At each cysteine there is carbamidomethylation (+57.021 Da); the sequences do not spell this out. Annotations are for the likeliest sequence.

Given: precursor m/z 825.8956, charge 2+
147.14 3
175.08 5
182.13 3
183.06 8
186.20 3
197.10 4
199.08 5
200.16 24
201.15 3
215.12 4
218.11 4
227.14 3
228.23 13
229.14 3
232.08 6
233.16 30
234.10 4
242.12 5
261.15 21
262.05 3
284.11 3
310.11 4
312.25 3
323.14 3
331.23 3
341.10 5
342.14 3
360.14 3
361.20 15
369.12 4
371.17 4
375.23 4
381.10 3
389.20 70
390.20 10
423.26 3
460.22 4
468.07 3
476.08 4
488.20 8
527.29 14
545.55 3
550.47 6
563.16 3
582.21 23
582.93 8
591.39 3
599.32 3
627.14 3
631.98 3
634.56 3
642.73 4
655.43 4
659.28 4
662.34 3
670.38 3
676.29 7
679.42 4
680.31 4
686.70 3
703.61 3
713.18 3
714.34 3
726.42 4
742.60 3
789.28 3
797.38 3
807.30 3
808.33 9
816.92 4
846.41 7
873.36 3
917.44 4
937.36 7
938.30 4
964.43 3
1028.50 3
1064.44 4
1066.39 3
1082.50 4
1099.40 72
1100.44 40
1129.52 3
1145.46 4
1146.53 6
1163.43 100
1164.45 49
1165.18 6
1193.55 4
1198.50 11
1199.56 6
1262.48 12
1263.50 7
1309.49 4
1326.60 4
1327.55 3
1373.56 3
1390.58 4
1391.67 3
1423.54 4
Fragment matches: 175.08 y1, 232.08 y2, 476.08 y4, 676.29 y6, 937.36 y8, 1066.39 y9, 1163.43 y10, 582.21 y10^2, 1262.48 y11, 1390.58 y12, 261.15 b2, 389.20 b3, 488.20 b4, 714.34 b6, 215.12 y2-NH3, 659.28 y6-NH3, 1145.46 y10-H2O, 1146.53 y10-NH3, 1373.56 y12-NH3, 371.17 b3-H2O, 233.16 a2, 460.22 a4, 361.20 a3 or y3, 390.20 b3 M+1, 938.30 y8 M+1, 1164.45 y10 M+1, 1263.50 y11 M+1
Putative peptide: FIQVPENM[+15.9949]SIDEGR
Conf.: 99%
Formula: C70H111N19O25S
Theoretical neutral mass: 1649.7719 Da
Precursor mass error: +2.9 ppm
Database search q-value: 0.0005
From protein: Myotilin (MYOT, Q9UBF9)
Residues: 252-265
Neutral mass: 1649.777 Da

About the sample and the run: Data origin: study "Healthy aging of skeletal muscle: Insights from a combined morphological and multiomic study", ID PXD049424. The biological material was derived from Homo sapiens. Recorded for this sample: material: skeletal muscle biopsy; clinical group: healthy (no neuromuscular disorder); extract: whole tissue protein lysate, tryptic digest. Enzymatic digestion was performed using trypsin. How were the spectra acquired? On Orbitrap Fusion Lumos, using HCD. The fragment scans are low resolution (about ±0.5 m/z).